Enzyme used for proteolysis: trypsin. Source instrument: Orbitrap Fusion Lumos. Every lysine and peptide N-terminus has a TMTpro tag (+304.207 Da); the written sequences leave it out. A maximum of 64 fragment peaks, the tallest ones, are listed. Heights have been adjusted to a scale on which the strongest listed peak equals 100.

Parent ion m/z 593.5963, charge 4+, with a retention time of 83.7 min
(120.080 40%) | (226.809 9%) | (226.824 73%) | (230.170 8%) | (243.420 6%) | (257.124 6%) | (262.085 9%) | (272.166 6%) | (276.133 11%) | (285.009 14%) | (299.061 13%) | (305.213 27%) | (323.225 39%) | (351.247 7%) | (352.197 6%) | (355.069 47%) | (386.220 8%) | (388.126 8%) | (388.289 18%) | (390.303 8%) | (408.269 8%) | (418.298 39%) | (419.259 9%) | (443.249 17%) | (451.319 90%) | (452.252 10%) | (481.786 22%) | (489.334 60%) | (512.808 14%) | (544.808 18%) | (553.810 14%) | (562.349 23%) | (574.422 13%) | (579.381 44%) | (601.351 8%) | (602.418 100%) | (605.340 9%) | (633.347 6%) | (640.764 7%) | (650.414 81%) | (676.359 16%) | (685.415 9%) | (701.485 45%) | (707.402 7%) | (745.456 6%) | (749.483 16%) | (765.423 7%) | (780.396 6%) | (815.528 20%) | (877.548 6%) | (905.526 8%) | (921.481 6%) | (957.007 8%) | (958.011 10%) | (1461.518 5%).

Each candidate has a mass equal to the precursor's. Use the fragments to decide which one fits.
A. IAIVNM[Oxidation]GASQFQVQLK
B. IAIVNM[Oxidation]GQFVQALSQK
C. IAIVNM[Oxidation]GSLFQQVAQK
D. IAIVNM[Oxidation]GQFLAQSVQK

C

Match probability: 0.99
Peaks accounted for: imm. F 120.080 | QQ internal 257.124 | NM[Oxidation] internal 262.085 | FQ internal 276.133 | tag ion 305.213 | a1+ 390.303 | b1+ 418.298 | y1+ 451.319 | b2+ 489.334 | y2-NH3+ 562.349 | a3+ 574.422 | y2+ 579.381 | b3+ 602.418 | y3+ 650.414 | b4+ 701.485 | y4+ 749.483 | b5+ 815.528 | y5+ 877.548